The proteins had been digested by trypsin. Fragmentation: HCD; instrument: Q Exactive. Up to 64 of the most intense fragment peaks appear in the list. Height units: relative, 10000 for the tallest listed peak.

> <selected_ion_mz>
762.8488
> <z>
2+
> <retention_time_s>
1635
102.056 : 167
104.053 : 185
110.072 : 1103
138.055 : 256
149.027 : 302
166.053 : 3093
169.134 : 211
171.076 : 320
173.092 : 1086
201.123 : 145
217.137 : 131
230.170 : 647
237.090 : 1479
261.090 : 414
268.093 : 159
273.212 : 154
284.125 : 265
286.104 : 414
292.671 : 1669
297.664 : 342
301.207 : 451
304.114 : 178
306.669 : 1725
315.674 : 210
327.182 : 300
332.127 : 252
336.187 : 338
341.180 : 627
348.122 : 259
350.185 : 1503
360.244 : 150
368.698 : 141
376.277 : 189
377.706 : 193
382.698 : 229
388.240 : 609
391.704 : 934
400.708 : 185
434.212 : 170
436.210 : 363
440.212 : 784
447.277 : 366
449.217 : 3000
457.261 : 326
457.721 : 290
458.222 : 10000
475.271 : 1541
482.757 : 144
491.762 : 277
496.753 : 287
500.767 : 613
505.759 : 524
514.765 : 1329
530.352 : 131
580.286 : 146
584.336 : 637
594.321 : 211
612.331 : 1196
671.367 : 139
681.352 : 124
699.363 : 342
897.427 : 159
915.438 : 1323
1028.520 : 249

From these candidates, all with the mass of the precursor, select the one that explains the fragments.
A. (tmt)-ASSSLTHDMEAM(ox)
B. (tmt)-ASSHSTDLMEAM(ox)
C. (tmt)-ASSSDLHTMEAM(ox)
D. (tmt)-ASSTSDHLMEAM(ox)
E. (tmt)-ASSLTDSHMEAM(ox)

It's B: (tmt)-ASSHSTDLMEAM(ox).

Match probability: 0.99
What each peak is: 102.056 is immonium E | 104.053 is immonium M | 110.072 is immonium H | 166.053 is y1 | 173.092 is y2-CH4SO | 230.170 is cleaved tag | 237.090 is y2 | 261.090 is internal ME | 273.212 is a1 | 286.104 is internal STD-H2O | 301.207 is b1 | 304.114 is internal STD | 332.127 is internal MEA | 348.122 is y3-H2O | 360.244 is a2 | 388.240 is b2 | 391.704 is b6-H2O²⁺ | 400.708 is b6²⁺ | 447.277 is a3 | 449.217 is b7-H2O²⁺ | 457.261 is b3-H2O | 458.222 is b7²⁺ | 475.271 is b3 | 505.759 is b8-H2O²⁺ | 514.765 is b8²⁺ | 580.286 is b9²⁺ | 584.336 is a4 | 594.321 is b4-H2O | 612.331 is b4 | 671.367 is a5 | 681.352 is b5-H2O | 699.363 is b5 | 897.427 is b7-H2O | 915.438 is b7 | 1028.520 is b8